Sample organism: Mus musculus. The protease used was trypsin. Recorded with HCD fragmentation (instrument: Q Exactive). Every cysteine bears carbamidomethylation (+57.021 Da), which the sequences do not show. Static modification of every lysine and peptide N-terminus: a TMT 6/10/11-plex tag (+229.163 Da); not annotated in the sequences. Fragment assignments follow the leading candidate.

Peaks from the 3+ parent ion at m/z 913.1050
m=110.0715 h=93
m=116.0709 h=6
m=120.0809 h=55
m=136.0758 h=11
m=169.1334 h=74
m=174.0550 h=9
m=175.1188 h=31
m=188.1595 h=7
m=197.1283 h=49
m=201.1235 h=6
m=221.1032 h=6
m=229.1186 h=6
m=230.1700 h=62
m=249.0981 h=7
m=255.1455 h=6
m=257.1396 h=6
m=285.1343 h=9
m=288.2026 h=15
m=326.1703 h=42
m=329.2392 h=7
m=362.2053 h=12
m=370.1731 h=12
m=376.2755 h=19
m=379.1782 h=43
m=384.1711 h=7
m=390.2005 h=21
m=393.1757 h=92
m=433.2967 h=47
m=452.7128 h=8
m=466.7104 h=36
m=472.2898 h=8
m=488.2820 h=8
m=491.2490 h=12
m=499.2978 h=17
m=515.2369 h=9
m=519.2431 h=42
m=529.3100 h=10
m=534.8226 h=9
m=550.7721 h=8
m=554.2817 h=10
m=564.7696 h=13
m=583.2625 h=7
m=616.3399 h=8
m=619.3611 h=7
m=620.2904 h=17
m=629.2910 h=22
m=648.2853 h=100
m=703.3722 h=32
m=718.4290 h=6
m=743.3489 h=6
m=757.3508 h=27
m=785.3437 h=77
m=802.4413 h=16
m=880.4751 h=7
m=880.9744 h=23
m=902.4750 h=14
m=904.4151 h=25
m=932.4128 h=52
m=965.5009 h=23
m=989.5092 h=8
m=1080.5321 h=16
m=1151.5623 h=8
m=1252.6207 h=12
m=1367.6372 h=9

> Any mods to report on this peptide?
No, none.

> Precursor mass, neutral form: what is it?
2736.293 Da = 3 × (m/z − 1.00728).

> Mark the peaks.
y1 at 175.1188, y2 at 288.2026, y4 at 472.2898, y5 at 529.3100, y6 at 616.3399, y7 at 703.3722, y8 at 802.4413, y9 at 965.5009, y10 at 1080.5321, y11 at 1151.5623, y12 at 1252.6207, y13 at 1367.6372, b1 at 390.2005, b2 at 519.2431, b3 at 648.2853, b4 at 785.3437, b4(2+) at 393.1757, b5 at 932.4128, b5(2+) at 466.7104, b6(2+) at 515.2369, b7(2+) at 564.7696, b8(2+) at 629.2910, b10(2+) at 743.3489, b4-18(2+) at 384.1711, a1 at 362.2053, a2 at 491.2490, a3 at 620.2904, a4 at 757.3508, a5 at 904.4151, int. PV-28 at 169.1334, int. PV at 197.1283, int. SI at 201.1235, int. VE at 229.1186, int. HF-28 at 257.1396, int. HF at 285.1343, int. PVE at 326.1703, int. PVEID at 554.2817, H immonium at 110.0715, F immonium at 120.0809, Y immonium at 136.0758, cleaved tag at 230.1700

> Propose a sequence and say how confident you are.
CEEHFPVEIDTADYVSSGPSIR (very strong)

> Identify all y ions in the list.
y1, y2, y4, y5, y6, y7, y8, y9, y10, y11, y12 and y13.

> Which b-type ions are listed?
b1, b2, b3, b4, b5, b6, b7, b8 and b10.